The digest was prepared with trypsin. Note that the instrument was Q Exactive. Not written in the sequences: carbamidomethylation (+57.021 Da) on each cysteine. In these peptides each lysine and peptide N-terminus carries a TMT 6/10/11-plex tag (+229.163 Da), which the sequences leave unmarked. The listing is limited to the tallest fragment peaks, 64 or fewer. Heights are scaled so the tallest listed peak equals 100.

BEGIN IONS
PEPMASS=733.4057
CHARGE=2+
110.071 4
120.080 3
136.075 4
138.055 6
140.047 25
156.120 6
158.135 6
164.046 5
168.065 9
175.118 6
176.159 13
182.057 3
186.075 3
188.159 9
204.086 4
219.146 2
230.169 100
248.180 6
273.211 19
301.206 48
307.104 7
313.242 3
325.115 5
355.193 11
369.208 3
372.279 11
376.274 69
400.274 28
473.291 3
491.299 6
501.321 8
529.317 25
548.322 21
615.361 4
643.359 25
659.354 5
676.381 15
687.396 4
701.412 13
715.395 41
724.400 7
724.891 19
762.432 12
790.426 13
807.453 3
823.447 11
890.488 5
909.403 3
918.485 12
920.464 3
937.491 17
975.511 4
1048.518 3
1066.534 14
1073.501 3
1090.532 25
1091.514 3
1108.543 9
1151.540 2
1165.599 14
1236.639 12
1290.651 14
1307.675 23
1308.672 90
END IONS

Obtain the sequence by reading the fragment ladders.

The neutral mass calculated from the precursor m/z 733.4057 and charge 2+ is 1464.797 Da.

y ladder, read from the C-terminal end, beginning with water plus a proton (19.018):
y1 376.274: +357.256 = K(+229.16)
y2 491.299: +115.025 = D
y3 548.322: +57.023 = G
y4 676.381: +128.059 = Q
y5 823.447: +147.066 = F
y6 937.491: +114.044 = N
y7 1066.534: +129.043 = E
y8 1165.599: +99.065 = V
MH+ - last y ion: 300.21 = A with the terminal +229.16

In the b series, reading runs from the N-terminus and begins at a proton (1.007):
b1 301.206: +300.199 = A with the terminal +229.16
b2 400.274: +99.068 = V
b3 529.317: +129.043 = E
b4 643.359: +114.042 = N
b5 790.426: +147.067 = F
b6 918.485: +128.059 = Q
b7 975.511: +57.026 = G
b8 1090.532: +115.021 = D
Last b ion to whole peptide (MH+, less water): 357.26 = K(+229.16)

Peptide matched to the spectrum: AVENFQGDK, computed mass 1464.798 Da.

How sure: 99%
Interpreted peaks: y1 at 376.274, y2 at 491.299, y3 at 548.322, y4 at 676.381, y5 at 823.447, y6 at 937.491, y7 at 1066.534, y8 at 1165.599, b1 at 301.206, b2 at 400.274, b3 at 529.317, b4 at 643.359, b5 at 790.426, b6 at 918.485, b7 at 975.511, b8 at 1090.532, y2-H2O at 473.291, y4-NH3 at 659.354, y6-NH3 at 920.464, y7-H2O at 1048.518, b8-NH3 at 1073.501, a1 at 273.211, a2 at 372.279, a3 at 501.321, a4 at 615.361, a5 at 762.432, a6 at 890.488, p-H2O^2 at 724.400, p-NH3^2 at 724.891, immonium F at 120.080, cleaved tag at 230.169